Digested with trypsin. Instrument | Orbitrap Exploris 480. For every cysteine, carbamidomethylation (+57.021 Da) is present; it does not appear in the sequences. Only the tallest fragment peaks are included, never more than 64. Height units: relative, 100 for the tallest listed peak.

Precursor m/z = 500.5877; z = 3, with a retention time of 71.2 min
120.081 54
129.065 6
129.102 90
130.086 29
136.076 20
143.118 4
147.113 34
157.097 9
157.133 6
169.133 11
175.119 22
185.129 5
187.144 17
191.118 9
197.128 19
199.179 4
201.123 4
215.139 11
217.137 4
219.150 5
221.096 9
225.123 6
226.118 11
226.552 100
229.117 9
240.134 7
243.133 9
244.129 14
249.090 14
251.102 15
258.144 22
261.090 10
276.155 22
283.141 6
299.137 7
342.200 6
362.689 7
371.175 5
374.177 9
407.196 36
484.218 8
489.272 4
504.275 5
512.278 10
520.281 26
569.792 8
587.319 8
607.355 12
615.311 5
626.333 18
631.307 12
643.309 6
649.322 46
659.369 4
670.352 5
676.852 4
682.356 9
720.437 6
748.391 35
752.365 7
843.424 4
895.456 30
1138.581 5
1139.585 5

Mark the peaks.
147.11 y1; 276.16 y2; 407.20 y3; 520.28 y4; 649.32 y5; 748.39 y6; 895.46 y7; 512.28 y8^2; 1138.58 y9; 569.79 y9^2; 626.33 y10^2; 249.09 b2; 752.37 b6; 129.10 y1-18; 130.09 y1-17; 258.14 y2-18; 631.31 y5-18; 221.10 a2; 187.14 int(TL-28); 197.13 int(TL-18); 201.12 int(LD-28); 215.14 int(TL); 225.12 int(EI-18); 229.12 int(LD); 243.13 int(EI); 244.13 int(DK); 261.09 int(ME); 342.20 int(VEI); 374.18 int(EIM); 489.27 int(FVEI); 120.08 imm F; 1139.59 y9 M+1

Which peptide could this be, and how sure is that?
M(+15.99)TLDKFVEIMEK (very strong)

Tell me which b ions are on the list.
b2 and b6.